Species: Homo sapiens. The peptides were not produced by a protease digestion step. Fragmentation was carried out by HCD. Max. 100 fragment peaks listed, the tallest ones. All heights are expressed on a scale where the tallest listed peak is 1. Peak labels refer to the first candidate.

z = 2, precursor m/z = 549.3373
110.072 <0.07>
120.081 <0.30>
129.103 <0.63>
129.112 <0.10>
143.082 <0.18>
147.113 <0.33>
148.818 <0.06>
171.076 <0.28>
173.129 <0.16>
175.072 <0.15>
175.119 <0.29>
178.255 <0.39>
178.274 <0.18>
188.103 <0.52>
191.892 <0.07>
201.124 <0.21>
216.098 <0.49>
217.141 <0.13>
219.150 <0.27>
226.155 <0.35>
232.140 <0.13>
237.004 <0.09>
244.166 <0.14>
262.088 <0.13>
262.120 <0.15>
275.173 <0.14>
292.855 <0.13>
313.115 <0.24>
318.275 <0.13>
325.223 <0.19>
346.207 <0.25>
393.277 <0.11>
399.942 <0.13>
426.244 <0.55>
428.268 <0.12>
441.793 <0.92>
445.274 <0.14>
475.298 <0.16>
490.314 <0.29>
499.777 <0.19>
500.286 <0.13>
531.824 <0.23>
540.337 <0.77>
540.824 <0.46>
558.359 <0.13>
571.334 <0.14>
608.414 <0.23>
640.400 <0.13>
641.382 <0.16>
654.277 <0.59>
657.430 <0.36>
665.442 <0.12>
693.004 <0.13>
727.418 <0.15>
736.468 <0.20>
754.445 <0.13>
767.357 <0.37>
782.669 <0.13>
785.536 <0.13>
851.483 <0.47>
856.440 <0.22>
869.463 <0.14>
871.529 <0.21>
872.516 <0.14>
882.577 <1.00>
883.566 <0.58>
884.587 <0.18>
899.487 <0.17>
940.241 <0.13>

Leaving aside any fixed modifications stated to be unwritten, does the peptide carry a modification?
No, there is none to report.

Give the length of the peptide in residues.
10 residues in total.

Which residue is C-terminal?
K, lysine.

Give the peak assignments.
y1-H2O: 129.103
y1: 147.113
a2: 188.103
b2: 216.098
y2: 275.173
internal PKV: 325.223
y3: 346.207
y8++: 441.793
y4: 445.274
prec-H2O++: 540.337
prec-NH3++: 540.824
y5: 558.359
internal PKVIVA: 608.414
y6-NH3: 640.400
y6: 657.430
y7: 785.536
y8: 882.577

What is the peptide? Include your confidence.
{"NTPKVIVAQK": "high, 99%"}

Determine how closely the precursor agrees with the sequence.
The error is -0.4 ppm relative to the theoretical m/z of 549.3375.

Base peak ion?
The signal at m/z 882.577 is annotated y8: the last 8 residues (PKVIVAQK), charge 1+.